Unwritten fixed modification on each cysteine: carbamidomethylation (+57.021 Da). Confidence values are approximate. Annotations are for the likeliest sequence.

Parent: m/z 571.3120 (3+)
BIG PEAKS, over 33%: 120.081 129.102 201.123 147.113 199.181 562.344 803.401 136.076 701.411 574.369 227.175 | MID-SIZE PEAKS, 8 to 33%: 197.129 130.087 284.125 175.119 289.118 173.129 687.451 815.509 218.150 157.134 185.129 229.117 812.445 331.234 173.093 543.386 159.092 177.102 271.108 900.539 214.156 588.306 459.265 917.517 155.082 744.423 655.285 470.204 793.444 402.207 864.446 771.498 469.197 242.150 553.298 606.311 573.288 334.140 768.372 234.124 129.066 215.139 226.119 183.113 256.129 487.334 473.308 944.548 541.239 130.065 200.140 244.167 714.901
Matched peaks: 147.113 y1; 487.334 y4; 244.167 y4(2+); 574.369 y5; 687.451 y6; 815.509 y7; 944.548 y8; 714.901 y12(2+); 284.125 b2; 470.204 b3; 541.239 b4; 655.285 b5; 768.372 b6; 129.102 y1-18; 130.087 y1-17; 200.140 y3-17(2+); 256.129 a2; 159.092 imm W
ID: [+26.0157]-EQWANLEQLSAIRK
Estimated confidence: 90%
Mass error: +5.2 ppm | Cleavages seen: 10 of 13 | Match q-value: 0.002 | Observed mass: 1710.914 Da

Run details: Species in the dataset: Homo sapiens and Mus musculus. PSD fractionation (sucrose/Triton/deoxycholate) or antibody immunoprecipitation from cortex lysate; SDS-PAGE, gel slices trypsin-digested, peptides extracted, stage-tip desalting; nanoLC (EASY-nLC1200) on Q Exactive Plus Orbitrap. Protease used: trypsin. Fragmentation = HCD.